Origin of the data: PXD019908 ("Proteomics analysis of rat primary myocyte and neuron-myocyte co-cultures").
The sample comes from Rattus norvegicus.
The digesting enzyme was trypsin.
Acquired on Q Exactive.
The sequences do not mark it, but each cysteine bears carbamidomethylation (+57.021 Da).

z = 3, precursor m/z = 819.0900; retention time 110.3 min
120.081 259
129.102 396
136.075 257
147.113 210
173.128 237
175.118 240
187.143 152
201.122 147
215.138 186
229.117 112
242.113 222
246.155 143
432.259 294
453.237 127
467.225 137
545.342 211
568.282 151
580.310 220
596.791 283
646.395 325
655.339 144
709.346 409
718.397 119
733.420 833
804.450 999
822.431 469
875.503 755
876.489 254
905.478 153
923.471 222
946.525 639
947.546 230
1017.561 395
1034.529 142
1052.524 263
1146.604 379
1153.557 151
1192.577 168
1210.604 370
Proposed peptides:
- HETVLELTETGVEAAAASTISVAR [secure]
Backbone bonds with an ion: 19 of 23
Annotation: [(175.12, "y1"), (246.16, "y2"), (432.26, "y4"), (545.34, "y5"), (646.40, "y6"), (733.42, "y7"), (804.45, "y8"), (875.50, "y9"), (946.53, "y10"), (1017.56, "y11"), (1146.60, "y12"), (467.23, "b4"), (580.31, "b5"), (709.35, "b6"), (822.43, "b7"), (923.47, "b8"), (1052.52, "b9"), (1153.56, "b10"), (1210.60, "b11"), (655.34, "b12^2"), (905.48, "b8-18"), (453.24, "b8-18^2"), (1034.53, "b9-18"), (568.28, "b10-18^2"), (1192.58, "b11-18"), (596.79, "b11-18^2"), (173.13, "int TV-28"), (187.14, "int LT-28"), (201.12, "int TV"), (215.14, "int LT"), (229.12, "int VE")]